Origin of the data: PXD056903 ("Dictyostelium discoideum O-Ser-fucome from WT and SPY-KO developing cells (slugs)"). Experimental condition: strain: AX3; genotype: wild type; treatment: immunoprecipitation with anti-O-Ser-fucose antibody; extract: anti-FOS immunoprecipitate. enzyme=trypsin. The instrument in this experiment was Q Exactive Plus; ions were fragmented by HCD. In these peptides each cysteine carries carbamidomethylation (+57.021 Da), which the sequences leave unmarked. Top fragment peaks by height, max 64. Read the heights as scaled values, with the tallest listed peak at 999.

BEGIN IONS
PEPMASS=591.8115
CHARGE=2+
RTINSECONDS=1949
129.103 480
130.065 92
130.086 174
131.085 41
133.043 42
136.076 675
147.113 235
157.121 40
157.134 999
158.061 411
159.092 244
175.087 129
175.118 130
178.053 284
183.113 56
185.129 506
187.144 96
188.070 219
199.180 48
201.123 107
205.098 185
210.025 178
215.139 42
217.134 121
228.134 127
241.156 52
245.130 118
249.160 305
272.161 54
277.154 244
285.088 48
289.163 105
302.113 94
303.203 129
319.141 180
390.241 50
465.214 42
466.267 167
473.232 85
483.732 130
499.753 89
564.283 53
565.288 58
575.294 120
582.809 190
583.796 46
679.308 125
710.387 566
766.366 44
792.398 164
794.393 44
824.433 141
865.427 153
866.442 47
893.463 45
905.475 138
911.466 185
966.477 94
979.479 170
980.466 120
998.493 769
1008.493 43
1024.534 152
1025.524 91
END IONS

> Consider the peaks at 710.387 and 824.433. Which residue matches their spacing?
Peak-to-peak difference 114.046; matches asparagine (N), residue mass 114.043.

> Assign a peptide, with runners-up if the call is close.
ALSSNPFYGVK
Chance of being right: 99%

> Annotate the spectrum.
* 157.13 = a2
* 998.49 = y9
* 136.08 = immonium Y
* 710.39 = y6
* 185.13 = b2
* 129.10 = y1-H2O
* 147.11 = y1
* 582.81 = p-H2O++
* 911.47 = y8
* 130.09 = y1-NH3
* 466.27 = y4
* 824.43 = y7
* 303.20 = y3
* 217.13 = int(PF-CO)
* 245.13 = int(PF)
* 201.12 = int(LS)
* 499.75 = y9++
* 473.23 = b5
* 183.11 = int(LS-H2O)
* 272.16 = b3
* 564.28 = int(PFYGV)
* 893.46 = y8-H2O
* 465.21 = int(PFYG)

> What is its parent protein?
Uncharacterized protein (DDB_G0280801, Q54UV0), residues 1184 to 1194.

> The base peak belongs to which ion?
m/z 157.134 corresponds to a2, i.e. the first 2 residues (AL), charge 1+, minus CO.

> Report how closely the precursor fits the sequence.
m/z (calc) = 591.8113; error = +0.3 ppm.